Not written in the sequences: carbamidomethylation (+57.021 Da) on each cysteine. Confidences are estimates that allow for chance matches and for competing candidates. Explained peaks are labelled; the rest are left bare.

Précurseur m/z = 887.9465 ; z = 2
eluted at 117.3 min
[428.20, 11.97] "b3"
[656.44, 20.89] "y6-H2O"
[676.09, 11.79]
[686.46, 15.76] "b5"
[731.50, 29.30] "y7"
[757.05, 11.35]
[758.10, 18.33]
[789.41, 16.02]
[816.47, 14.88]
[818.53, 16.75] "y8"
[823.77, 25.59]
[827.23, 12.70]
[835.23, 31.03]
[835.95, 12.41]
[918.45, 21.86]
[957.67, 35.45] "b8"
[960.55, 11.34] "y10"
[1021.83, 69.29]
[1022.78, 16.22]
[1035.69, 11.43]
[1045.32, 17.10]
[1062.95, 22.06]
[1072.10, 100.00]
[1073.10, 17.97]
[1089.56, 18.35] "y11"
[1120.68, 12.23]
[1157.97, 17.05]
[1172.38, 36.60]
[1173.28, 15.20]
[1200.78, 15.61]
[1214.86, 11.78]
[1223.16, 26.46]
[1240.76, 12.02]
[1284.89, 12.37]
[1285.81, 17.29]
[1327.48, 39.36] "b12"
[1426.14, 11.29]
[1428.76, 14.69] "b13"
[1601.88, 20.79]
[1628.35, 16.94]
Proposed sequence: [Formyl]-VNWEEEAASGLLTSLK (prob. 90%)
Error: -0.0 ppm; Intensity explained: 25%; Backbone bonds with an ion: 7 of 15; From protein: Apolipoprotein B-100 (APOB, P04114); Protein positions: 4056-4071; Protein's organism: Homo sapiens; Precursor neutral mass: 1773.878 Da

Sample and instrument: The biological material was derived from Homo sapiens. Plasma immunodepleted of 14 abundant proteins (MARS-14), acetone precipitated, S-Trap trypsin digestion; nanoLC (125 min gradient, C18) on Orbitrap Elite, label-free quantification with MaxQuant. The sample: material: blood plasma, immunodepleted of 14 abundant proteins. Proteins were proteolysed with trypsin. Run on LTQ Orbitrap Elite, fragmented with CID. Low-resolution MS/MS; allow 0.5 m/z on fragment masses.